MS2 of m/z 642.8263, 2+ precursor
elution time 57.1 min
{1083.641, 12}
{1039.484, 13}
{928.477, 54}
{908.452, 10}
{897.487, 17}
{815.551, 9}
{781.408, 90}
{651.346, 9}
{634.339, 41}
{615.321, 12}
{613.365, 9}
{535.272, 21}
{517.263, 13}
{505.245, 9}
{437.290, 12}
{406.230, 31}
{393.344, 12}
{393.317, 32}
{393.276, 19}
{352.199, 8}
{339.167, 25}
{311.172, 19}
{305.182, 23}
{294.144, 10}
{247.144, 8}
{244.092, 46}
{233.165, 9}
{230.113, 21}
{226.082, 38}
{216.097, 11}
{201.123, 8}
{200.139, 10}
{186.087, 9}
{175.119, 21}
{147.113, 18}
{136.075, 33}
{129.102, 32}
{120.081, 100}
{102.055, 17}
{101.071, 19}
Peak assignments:
ion	m/z
y1	147.113
y3	305.182
y4	406.230
y5	535.272
y6	634.339
y7	781.408
y8	928.477
b2	244.092
y1-H2O	129.102
y2-H2O	200.139
y2-NH3	201.123
y5-H2O	517.263
b2-H2O	226.082
b3-H2O	339.167
a1	102.055
a2	216.097
internal FV	247.144
immonium F	120.081
Proposed sequence: ENLFFVETSAK (99%)
Formula: C59H89N13O19 | Calculated mass: 1283.6398 Da | Error: -1.3 ppm | Intensity explained: 64% | Bond coverage: 8 of 10 | Neutral mass: 1283.638 Da

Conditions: Source species: Schistosoma mansoni. Conditions of this sample: material: esophageal fragment of adult worm; time: adult, 45 days after mouse infection. Proteins were digested with trypsin. These spectra were measured on Q Exactive HF.